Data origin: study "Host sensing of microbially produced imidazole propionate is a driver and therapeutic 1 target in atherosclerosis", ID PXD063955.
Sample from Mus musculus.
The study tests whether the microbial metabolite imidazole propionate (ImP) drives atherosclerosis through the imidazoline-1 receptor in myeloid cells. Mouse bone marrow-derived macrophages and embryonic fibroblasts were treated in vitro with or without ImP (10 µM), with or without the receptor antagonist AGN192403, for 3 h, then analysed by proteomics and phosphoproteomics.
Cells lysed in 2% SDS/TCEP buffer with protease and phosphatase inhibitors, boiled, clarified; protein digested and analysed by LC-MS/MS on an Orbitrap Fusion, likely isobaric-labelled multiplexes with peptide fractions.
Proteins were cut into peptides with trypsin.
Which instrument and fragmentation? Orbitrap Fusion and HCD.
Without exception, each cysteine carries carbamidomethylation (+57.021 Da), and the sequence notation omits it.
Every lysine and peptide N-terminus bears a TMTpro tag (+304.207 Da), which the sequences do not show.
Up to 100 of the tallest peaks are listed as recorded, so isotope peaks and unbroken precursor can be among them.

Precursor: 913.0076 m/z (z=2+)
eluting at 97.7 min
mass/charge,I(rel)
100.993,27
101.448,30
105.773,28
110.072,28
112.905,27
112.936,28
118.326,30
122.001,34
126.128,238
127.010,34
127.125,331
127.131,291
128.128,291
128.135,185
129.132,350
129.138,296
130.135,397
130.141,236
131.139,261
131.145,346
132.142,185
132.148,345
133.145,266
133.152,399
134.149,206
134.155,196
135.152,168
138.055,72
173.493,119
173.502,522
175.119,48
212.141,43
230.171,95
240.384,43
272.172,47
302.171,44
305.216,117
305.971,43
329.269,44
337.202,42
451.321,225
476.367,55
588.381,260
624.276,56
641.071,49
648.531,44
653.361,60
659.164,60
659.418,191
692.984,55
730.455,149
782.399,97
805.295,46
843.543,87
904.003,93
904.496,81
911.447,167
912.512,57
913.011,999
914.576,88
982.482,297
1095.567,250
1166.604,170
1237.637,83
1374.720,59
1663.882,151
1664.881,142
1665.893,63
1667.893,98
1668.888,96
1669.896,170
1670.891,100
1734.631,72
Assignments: 451.321 -> y1 +K | 588.381 -> y2 +H | 659.418 -> y3 +A | 730.455 -> y4 +A | 843.543 -> y5 +L | 653.361 -> b3 +SNF | 782.399 -> b4 +E | 982.482 -> b6 +EA | 1095.567 -> b7 +L | 1166.604 -> b8 +A | 1237.637 -> b9 +A | 904.003 -> parent-H2O²⁺ | 913.011 -> parent²⁺ | 110.072 -> immonium H | 305.216 -> cleaved tag | 126.128 -> reporter ion | 127.125 -> reporter ion | 127.131 -> reporter ion | 128.128 -> reporter ion | 128.135 -> reporter ion | 129.132 -> reporter ion | 129.138 -> reporter ion | 130.135 -> reporter ion | 130.141 -> reporter ion | 131.139 -> reporter ion | 131.145 -> reporter ion | 132.142 -> reporter ion | 132.148 -> reporter ion | 133.145 -> reporter ion | 133.152 -> reporter ion | 134.149 -> reporter ion | 134.155 -> reporter ion | 135.152 -> reporter ion
Interpretation: SNFEEALAAHK
P(correct): 0.99
Modifications: only the fixed ones | Chemical formula: C69[13C]14H131N17[15N]4O24 | Monoisotopic mass: 1824.0027 Da | Mass error: -1.1 ppm | Species: Mus musculus | Neutral mass: 1824.001 Da